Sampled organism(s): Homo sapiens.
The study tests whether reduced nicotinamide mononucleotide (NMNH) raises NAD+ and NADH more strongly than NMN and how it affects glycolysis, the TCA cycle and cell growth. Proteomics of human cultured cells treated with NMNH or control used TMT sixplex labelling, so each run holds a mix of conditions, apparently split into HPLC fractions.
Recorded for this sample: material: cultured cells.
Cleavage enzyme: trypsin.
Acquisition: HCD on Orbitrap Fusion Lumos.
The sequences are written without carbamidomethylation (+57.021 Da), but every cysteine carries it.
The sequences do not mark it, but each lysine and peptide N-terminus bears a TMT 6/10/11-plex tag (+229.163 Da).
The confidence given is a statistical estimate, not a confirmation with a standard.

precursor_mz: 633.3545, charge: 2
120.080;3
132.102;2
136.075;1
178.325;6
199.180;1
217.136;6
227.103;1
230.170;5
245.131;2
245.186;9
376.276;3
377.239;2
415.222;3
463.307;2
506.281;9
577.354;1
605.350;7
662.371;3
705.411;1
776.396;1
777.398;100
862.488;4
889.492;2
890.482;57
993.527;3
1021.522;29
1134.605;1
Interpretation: FEVGDIMLI 99%
Calculated monoisotopic mass: 1264.6940 Da | Bond coverage: 8 of 8 | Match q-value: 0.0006 | Measured neutral mass: 1264.694 Da | Order not fixed by the main ion series: none
Peak labels: 120.080 = F immonium, 132.102 = y1, 217.136 = internal-IM-CO, 230.170 = tag ion, 245.131 = internal-IM, 245.186 = y2, 377.239 = b1, 506.281 = b2, 577.354 = a3, 605.350 = b3, 662.371 = b4, 777.398 = b5, 862.488 = a6, 890.482 = b6, 993.527 = a7, 1021.522 = b7, 1134.605 = b8